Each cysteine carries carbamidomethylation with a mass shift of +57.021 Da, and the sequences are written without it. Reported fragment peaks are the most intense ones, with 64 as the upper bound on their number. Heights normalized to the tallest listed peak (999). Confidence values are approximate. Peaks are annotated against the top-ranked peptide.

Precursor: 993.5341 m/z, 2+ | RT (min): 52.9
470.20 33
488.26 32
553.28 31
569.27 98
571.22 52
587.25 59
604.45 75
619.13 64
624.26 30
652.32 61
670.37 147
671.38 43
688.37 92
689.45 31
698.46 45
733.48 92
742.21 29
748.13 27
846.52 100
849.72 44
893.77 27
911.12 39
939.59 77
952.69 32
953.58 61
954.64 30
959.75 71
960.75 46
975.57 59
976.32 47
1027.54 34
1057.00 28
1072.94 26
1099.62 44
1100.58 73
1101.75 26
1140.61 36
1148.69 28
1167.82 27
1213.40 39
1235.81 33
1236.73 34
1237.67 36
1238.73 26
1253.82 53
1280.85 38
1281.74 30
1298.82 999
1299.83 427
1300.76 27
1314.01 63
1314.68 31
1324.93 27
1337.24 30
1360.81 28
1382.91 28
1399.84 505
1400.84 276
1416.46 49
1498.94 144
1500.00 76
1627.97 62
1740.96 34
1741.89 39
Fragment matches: y6 = 604.45, y7 +E = 733.48, y8 +L = 846.52, y9 +L = 959.75, y12 +PEL = 1298.82, y13 +T = 1399.84, y14 +V = 1498.94, y15 +E = 1627.97, b5 = 488.26, b6 +V = 587.25, b7 +T = 688.37, b10 +PEL = 1027.54, b11 +L = 1140.61, b12 +L = 1253.82, y12-18 = 1280.85, b5-18 = 470.20, b6-18 = 569.27, b7-18 = 670.37, b12-18 = 1235.81, b7 iso1 = 689.45, y9 iso1 = 960.75, y12 iso1 = 1299.83, y13 iso1 = 1400.84, y14 iso1 = 1500.00
Peptide: AEGTEVTPELLLETGVISK
Confidence: near certain, 99%
Calculated mass: 1985.0569 Da
Precursor mass error: -1.6 ppm
Bonds covered: 8 of 18
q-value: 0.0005
Protein match: Large ribosomal subunit protein uL15 (rplO, P19946)
Protein positions: 86-104
Measured neutral mass: 1985.054 Da
Residues the ladder does not order: A1-T4, P8-L10, T14-K19

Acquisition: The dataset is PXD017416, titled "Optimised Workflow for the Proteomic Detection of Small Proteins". The sample comes from Bacillus subtilis subsp. subtilis str. 168. Sample conditions: strain: 168 trp+; material: cells (intracellular proteins); extract: Lys-C digest; method: LTQ Orbitrap Elite, CID. Note that fragmentation was by CID. Fragments were measured at unit resolution, so match them within 0.5 m/z.